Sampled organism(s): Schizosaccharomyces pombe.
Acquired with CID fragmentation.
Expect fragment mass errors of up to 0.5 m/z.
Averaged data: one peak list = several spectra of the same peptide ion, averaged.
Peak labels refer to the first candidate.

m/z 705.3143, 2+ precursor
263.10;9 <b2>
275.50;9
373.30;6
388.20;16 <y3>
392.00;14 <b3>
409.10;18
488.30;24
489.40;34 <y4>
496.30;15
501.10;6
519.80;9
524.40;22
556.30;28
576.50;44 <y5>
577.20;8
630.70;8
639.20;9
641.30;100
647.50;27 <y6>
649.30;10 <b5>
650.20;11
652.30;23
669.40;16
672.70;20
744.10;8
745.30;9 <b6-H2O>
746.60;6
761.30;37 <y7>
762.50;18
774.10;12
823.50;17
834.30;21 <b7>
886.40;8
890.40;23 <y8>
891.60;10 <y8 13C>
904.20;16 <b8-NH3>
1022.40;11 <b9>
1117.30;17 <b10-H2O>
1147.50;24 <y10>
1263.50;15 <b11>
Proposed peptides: {"DM[+15.9949]EQENASTIQK": "high"}
Modifications: oxidation on M2; Elemental formula: C55H92N16O25S; Species: Schizosaccharomyces pombe